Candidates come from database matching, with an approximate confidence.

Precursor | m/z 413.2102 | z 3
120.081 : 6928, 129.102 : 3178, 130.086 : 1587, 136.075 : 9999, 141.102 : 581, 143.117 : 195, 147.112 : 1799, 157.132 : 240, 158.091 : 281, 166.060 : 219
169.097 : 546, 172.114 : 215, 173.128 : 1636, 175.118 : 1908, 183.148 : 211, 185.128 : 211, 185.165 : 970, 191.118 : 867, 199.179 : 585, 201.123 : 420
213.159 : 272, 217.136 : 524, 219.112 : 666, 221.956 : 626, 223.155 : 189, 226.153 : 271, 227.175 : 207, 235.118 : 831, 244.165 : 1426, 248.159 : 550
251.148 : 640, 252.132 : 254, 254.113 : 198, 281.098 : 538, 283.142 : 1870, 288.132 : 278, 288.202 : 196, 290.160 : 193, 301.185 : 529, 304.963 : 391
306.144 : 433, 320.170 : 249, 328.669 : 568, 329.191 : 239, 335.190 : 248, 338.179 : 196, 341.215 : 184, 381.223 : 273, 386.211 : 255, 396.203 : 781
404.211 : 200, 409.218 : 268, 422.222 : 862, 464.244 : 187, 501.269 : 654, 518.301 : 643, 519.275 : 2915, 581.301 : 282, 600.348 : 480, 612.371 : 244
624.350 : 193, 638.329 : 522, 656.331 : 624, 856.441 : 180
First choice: YFASIHPSSTK (99%)
PTMs: none | Elemental formula: C57H84N14O17 | Calculated monoisotopic mass: 1236.6139 Da | Error: -4.1 ppm | Explained intensity: 70% | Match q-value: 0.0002 | Source protein: Serine/threonine-protein phosphatase 4 regulatory subunit 1 (Ppp4r1, Q8K2V1) | Protein's organism: Mus musculus | Precursor neutral mass: 1236.609 Da | Order not shown by the fragments: Y1-F2, S4-I5
What each peak is: {"120.081": "imm. F", "129.102": "y1-H2O", "130.086": "y1-NH3", "136.075": "imm. Y", "147.112": "y1", "173.128": "int(SI-CO)", "191.118": "int(FA-CO)", "201.123": "int(SI)", "219.112": "int(FA)", "223.155": "int(IH-CO)", "235.118": "int(HP)", "248.159": "y2", "251.148": "int(IH)", "283.142": "a2", "288.132": "int(FAS-H2O)", "306.144": "int(FAS)", "320.170": "int(SIH-H2O)", "328.669": "y6++", "335.190": "y3", "338.179": "int(SIH)", "404.211": "y4-H2O", "409.218": "int(ASIH)", "422.222": "y4", "464.244": "y9++", "519.275": "y5", "656.331": "y6", "856.441": "y8"}

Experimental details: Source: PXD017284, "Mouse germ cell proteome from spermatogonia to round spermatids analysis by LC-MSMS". This one is from Mus musculus. Digestion: trypsin. The fragmentation method was HCD, and the measurements were made on Q Exactive HF.